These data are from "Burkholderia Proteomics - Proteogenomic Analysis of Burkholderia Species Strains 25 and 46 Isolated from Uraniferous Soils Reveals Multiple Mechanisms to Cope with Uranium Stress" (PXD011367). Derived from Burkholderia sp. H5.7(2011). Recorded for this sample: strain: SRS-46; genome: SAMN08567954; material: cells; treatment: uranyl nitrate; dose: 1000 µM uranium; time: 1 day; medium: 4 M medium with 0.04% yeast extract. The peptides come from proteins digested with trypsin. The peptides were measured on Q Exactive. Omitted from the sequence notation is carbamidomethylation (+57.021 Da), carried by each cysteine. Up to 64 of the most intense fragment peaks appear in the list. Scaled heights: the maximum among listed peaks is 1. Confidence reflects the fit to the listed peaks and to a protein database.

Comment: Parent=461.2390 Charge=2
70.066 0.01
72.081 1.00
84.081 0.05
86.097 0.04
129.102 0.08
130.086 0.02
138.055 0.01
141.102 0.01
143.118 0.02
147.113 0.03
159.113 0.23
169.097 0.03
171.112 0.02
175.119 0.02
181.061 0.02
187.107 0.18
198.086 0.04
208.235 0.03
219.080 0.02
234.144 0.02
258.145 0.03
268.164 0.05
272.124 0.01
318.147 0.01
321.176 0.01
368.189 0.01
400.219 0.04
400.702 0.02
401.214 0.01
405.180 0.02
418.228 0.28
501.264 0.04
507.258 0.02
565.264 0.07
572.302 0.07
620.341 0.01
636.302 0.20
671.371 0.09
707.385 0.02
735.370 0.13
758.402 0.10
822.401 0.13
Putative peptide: VSVAM(ox)PSSK
Reliability: 99%
Alternatives: none
Modified residues: oxidation on M5; Chemical formula: C38H68N10O14S; Calculated monoisotopic mass: 920.4637 Da; Explained intensity: 92%; Backbone bonds with an ion: 8 of 8; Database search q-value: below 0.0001; Observed mass: 920.463 Da; Stretches of unproven order: none
Fragment ions:
m/z 70.07: imm P
m/z 72.08: imm V
m/z 84.08: imm K-NH3
m/z 129.10: y1-H2O
m/z 130.09: y1-NH3
m/z 143.12: VA-CO internal
m/z 147.11: y1
m/z 159.11: a2
m/z 169.10: b2-H2O
m/z 171.11: VA internal
m/z 187.11: b2
m/z 219.08: AM(ox) internal
m/z 234.14: y2
m/z 258.15: SVA internal
m/z 268.16: b3-H2O
m/z 272.12: PSS internal
m/z 318.15: VAM(ox) internal
m/z 321.18: y3
m/z 368.19: y7 2+
m/z 400.22: y4-H2O
m/z 405.18: SVAM(ox) internal
m/z 418.23: y4
m/z 501.26: y5-CH4SO
m/z 565.26: y5
m/z 572.30: y6-CH4SO
m/z 636.30: y6
m/z 671.37: y7-CH4SO
m/z 735.37: y7
m/z 758.40: y8-CH4SO
m/z 822.40: y8